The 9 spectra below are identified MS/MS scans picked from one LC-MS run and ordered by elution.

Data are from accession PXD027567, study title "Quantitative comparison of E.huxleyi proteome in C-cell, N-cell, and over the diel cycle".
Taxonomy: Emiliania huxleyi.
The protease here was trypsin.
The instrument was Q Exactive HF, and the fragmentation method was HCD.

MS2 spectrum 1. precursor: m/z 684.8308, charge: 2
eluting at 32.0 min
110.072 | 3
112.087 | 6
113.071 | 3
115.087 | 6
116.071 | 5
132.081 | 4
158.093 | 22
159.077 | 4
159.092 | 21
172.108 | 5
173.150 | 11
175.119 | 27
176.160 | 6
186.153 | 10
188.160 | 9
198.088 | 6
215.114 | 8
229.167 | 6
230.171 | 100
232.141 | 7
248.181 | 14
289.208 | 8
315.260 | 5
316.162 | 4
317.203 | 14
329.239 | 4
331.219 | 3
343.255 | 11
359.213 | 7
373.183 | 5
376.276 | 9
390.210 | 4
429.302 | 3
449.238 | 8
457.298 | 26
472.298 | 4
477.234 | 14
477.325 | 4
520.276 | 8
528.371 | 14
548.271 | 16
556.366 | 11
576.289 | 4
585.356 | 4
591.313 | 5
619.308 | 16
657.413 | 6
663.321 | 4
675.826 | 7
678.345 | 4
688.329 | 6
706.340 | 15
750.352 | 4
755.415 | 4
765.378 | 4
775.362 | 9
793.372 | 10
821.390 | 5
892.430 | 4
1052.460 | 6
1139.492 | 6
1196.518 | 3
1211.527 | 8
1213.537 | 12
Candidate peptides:
1) (tmt)-SC(cam)AASSWGTGR, 0.99
Error: +1.1 ppm | Matched intensity: 62% | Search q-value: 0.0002 | Precursor neutral mass: 1367.647 Da
Annotation:
230.17  whole tag
175.12  y1
158.09  y1-NH3
159.09  imm(W)
619.31  b4
548.27  b3
706.34  b5
317.20  b1
477.23  b2
793.37  b6
775.36  b6-H2O
520.28  a3
215.11  y2-NH3
289.21  a1
449.24  a2
232.14  y2
675.83  precursor-H2O^2+
112.09  imm(R-NH3)
688.33  b5-H2O
1052.46  y10
373.18  y4-NH3
591.31  a4
821.39  y8
390.21  y4
765.38  a6
750.35  y7
316.16  y3-NH3
678.35  a5
159.08  int. AS
892.43  y9
663.32  y6
576.29  y5

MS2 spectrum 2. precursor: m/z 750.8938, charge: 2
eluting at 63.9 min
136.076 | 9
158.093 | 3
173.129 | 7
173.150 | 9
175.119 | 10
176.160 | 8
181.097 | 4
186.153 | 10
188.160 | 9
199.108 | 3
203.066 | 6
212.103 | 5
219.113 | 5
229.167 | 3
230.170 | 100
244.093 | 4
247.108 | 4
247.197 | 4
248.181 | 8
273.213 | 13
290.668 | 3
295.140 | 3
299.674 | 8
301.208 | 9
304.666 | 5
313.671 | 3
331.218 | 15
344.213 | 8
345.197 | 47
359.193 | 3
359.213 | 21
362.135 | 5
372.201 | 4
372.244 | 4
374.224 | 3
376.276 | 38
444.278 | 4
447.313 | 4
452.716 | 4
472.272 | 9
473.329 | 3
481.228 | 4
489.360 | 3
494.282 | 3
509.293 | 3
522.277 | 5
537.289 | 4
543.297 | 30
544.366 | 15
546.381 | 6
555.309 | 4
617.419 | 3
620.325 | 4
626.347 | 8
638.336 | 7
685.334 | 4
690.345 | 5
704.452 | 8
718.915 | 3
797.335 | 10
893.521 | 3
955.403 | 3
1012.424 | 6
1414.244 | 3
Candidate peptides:
1) (tmt)-EYC(cam)DSAGIK(tmt), 0.99
Error: +2.3 ppm | Matched intensity: 42% | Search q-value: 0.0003 | Source protein: tyrosine--tRNA ligase (EMIHUDRAFT_68570, R1BCJ6) | Precursor neutral mass: 1499.773 Da
Annotation:
230.17  whole tag
376.28  y1
359.21  b1
331.22  a1
797.34  b4
136.08  imm(Y)
704.45  y5
344.21  y5-NH3^2+
546.38  y3
1012.42  b7
522.28  b2
955.40  b6
494.28  a2
489.36  y2
617.42  y4

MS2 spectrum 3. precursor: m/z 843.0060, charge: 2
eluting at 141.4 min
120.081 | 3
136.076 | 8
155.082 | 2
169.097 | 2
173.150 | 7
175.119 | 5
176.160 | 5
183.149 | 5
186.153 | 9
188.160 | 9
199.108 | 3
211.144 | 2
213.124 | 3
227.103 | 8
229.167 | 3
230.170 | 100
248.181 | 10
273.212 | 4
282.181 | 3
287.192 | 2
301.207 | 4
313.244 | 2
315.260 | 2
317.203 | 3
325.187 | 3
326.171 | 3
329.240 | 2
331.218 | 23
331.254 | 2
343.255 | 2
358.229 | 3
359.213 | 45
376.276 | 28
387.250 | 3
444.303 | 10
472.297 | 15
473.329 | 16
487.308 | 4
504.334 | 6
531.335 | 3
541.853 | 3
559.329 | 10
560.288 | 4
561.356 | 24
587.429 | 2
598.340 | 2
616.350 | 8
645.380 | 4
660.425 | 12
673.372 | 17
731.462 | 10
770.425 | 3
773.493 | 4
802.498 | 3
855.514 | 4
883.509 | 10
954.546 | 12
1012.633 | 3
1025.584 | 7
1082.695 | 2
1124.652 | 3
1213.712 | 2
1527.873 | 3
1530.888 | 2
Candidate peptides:
1) (tmt)-ELSGGPLAAVGQK(tmt), 0.99
Error: +2.9 ppm | Matched intensity: 73% | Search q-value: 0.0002 | Source protein: Tryptophan synthase (EMIHUDRAFT_427526, R1C2B5) | Precursor neutral mass: 1683.997 Da
Annotation:
230.17  whole tag
359.21  b1
376.28  y1
561.36  y3
331.22  a1
673.37  b5
472.30  b2
954.55  b8
660.43  y4
883.51  b7
731.46  y5
559.33  b3
444.30  a2
616.35  b4
1025.58  b9
504.33  y2
183.15  int. PL-CO
855.51  a7
487.31  y2-NH3
645.38  a5
531.34  a3
802.50  y6
325.19  int. GGPL
1124.65  b10
1012.63  y8
282.18  int. PLA
770.43  b6
211.14  int. PL
1213.71  y11
598.34  b4-H2O
155.08  int. GP

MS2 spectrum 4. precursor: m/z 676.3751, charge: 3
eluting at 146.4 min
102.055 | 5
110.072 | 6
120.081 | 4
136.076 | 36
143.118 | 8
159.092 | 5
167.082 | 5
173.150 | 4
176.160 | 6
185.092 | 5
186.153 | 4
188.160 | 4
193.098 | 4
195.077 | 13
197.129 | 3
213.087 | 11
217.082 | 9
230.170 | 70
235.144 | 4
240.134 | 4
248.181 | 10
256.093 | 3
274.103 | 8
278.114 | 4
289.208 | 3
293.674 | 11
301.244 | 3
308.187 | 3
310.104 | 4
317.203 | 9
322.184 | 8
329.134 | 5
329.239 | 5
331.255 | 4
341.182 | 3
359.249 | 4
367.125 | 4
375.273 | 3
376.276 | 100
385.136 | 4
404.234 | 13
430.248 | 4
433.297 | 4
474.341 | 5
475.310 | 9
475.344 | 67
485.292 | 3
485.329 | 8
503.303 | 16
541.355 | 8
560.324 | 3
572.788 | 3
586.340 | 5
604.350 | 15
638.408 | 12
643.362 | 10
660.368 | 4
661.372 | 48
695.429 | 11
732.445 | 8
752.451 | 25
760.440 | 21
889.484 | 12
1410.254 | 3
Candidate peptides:
1) (tmt)-SSVTGVETDGLGGYVK(tmt), 0.99
Error: +2.3 ppm | Matched intensity: 73% | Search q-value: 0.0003 | Source protein: hydroxymethylbilane synthase (EMIHUDRAFT_423968, R1D641) | Precursor neutral mass: 2026.103 Da
Annotation:
376.28  y1
230.17  whole tag
475.34  y2
661.37  b5
136.08  imm(Y)
752.45  y5
760.44  b6
503.30  b3
604.35  b4
404.23  b2
889.48  b7
638.41  y3
695.43  y4
643.36  b5-H2O
475.31  a3
317.20  b1
217.08  int. TD
732.45  a6
274.10  int. TDG
586.34  b4-H2O
102.06  imm(E)
359.25  y1-NH3
278.11  int. GGY
485.29  b3-H2O
256.09  int. TDG-H2O
289.21  a1

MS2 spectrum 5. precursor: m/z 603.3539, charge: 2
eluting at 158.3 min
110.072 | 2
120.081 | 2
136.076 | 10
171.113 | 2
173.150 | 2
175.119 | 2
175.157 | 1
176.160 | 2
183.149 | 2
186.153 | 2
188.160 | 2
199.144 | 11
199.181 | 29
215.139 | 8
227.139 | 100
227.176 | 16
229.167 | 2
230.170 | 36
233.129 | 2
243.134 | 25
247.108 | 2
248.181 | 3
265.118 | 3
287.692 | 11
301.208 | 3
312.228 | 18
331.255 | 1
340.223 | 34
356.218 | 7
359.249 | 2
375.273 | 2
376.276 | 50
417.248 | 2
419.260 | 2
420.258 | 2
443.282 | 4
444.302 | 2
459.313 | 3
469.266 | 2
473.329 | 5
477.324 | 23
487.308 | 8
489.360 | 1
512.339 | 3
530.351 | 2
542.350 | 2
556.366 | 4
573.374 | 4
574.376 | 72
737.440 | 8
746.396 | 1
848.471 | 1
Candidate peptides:
1) (ac)-ALIEYPTK(tmt), 0.99
Error: +2.2 ppm | Matched intensity: 84% | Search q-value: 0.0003 | Source protein: Uncharacterized protein (EMIHUDRAFT_441122, R1DIG3) | Precursor neutral mass: 1204.693 Da
Annotation:
227.14  b2
574.38  y3
376.28  y1
230.17  whole tag
340.22  b3
199.18  int. LI-CO
243.13  int. IE
477.32  y2
312.23  a3
227.18  int. LI
199.14  a2
136.08  imm(Y)
215.14  int. IE-CO
737.44  y4
356.22  int. LIE
556.37  y3-H2O
459.31  y2-H2O
359.25  y1-NH3
469.27  b4
848.47  y5-H2O

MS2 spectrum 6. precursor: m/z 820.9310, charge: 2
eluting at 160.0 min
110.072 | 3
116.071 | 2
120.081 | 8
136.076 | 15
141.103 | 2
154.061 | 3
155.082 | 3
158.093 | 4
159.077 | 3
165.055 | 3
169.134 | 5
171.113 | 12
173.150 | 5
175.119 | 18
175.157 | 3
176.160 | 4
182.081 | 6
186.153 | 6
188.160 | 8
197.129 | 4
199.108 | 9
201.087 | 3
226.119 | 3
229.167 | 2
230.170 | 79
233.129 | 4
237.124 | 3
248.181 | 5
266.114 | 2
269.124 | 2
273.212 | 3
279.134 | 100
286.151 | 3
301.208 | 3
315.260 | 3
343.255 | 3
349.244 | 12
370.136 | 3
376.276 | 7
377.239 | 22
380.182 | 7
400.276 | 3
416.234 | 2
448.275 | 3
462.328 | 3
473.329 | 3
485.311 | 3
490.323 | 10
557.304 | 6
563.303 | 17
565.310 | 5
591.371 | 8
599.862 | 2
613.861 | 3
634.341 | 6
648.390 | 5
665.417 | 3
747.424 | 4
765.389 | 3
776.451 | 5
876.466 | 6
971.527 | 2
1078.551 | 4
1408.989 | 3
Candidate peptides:
1) (tmt)-FADALEAEYVQR, 0.99
Error: +4.0 ppm | Matched intensity: 41% | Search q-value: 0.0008 | Source protein: Uncharacterized protein (EMIHUDRAFT_444397, R1ELU0) | Precursor neutral mass: 1639.847 Da
Annotation:
230.17  whole tag
377.24  b1
175.12  y1
563.30  b3
136.08  imm(Y)
349.24  a1
120.08  imm(F)
634.34  b4
876.47  b6
565.31  y4
158.09  y1-NH3
1078.55  y9
747.42  b5
448.28  b2
286.15  y2-NH3
765.39  y6

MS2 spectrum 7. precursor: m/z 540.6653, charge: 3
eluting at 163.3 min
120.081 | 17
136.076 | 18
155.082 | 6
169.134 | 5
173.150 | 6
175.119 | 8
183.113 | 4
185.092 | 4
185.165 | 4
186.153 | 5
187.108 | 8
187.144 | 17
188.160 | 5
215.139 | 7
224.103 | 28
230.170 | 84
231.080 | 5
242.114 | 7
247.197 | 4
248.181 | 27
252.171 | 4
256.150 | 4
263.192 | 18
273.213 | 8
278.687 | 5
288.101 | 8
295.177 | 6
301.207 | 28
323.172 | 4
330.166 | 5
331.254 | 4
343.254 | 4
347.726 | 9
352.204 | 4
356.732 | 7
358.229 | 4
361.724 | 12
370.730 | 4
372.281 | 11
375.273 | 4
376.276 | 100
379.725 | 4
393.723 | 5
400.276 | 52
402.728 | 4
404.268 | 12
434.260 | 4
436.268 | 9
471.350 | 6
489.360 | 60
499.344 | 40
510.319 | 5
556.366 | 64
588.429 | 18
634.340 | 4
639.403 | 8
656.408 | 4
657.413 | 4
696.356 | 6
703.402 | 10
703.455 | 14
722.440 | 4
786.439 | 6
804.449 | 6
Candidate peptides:
1) (tmt)-AVVGM(ox)TLDVIK(tmt), 0.99
Error: +0.4 ppm | Matched intensity: 63% | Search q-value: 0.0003 | Precursor neutral mass: 1618.974 Da
Annotation:
376.28  y1
230.17  whole tag
556.37  b4
489.36  y2
400.28  b2
499.34  b3
301.21  b1
588.43  y3
187.14  int. TL-CO
703.46  y4
372.28  a2
703.40  b5
639.40  b5-CH4SO
273.21  a1
215.14  int. TL
471.35  a3
804.45  b6
786.44  b6-H2O
330.17  int. TLD

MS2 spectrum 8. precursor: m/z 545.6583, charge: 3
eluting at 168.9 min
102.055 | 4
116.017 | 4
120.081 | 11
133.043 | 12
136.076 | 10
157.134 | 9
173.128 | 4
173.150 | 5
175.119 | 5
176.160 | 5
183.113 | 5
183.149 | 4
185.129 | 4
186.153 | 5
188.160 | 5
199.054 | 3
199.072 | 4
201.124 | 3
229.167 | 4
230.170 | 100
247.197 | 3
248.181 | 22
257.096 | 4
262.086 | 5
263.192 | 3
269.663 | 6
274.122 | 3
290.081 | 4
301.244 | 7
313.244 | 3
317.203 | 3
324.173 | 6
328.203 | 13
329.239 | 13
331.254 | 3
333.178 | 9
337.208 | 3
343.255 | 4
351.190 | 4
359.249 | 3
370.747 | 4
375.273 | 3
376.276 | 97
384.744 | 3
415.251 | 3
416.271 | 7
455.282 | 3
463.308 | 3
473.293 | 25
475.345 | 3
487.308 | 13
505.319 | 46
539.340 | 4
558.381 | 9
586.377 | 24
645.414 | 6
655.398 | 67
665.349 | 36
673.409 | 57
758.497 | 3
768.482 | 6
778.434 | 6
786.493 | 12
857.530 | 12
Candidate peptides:
1) (tmt)-VSGLSLALC(cam)EK(tmt), 0.99
Error: +3.2 ppm | Matched intensity: 80% | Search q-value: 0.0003 | Source protein: Diaminopimelate decarboxylase (EHUX00137_LOCUS9586, A0A7S3RWT4) | Precursor neutral mass: 1633.953 Da
Annotation:
230.17  whole tag
376.28  y1
655.40  b5-H2O
673.41  b5
505.32  y2
665.35  y3
473.29  b3
586.38  b4
329.24  b1
487.31  y2-H2O
133.04  imm(C(cam))
786.49  b6
857.53  b7
333.18  y3^2+
157.13  int. LA-CO
558.38  a4
416.27  b2
301.24  a1
324.17  y3-H2O^2+
778.43  y4
768.48  b6-H2O
645.41  a5
262.09  int. C(cam)E-CO
183.11  int. LS-H2O
173.13  int. LS-CO
185.13  int. LA
290.08  int. C(cam)E
102.06  imm(E)
455.28  b3-H2O
201.12  int. LS
758.50  a6
359.25  y1-NH3
274.12  int. LC(cam)

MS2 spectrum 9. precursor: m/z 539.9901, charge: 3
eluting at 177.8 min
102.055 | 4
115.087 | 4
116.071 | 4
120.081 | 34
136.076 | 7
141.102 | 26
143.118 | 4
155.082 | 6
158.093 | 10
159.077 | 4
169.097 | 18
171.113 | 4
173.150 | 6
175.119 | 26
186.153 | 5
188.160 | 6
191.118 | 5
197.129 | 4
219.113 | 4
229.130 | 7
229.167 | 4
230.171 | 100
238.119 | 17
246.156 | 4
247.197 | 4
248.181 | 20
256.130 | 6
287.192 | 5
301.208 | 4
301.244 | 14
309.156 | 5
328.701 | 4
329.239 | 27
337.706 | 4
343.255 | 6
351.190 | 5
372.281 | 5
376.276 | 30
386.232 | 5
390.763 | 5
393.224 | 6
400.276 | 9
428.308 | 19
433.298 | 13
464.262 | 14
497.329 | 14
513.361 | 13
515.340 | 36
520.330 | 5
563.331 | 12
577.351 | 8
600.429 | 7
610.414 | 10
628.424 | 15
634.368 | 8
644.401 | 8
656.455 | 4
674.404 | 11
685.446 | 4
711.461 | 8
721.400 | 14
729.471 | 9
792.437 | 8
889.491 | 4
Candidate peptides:
1) (tmt)-VVSLTPASAVAFAR, 0.99
Error: +2.0 ppm | Matched intensity: 68% | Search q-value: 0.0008 | Source protein: Uncharacterized protein (EHUX00137_LOCUS21656, A0A7S3SIW3) | Precursor neutral mass: 1616.948 Da
Annotation:
230.17  whole tag
515.34  b3
120.08  imm(F)
329.24  b1
175.12  y1
141.10  int. PA-CO
428.31  b2
169.10  int. PA
238.12  int. PAS-H2O
628.42  b4
721.40  y7
301.24  a1
464.26  y4
497.33  b3-H2O
563.33  y5
610.41  b4-H2O
158.09  y1-NH3
729.47  b5
711.46  b5-H2O
792.44  y8
634.37  y6
229.13  y2-NH3
600.43  a4
256.13  int. PAS
393.22  y3
191.12  int. AF-CO
159.08  int. AS
219.11  int. AF
171.11  int. AV
143.12  int. AV-CO
889.49  y9
246.16  y2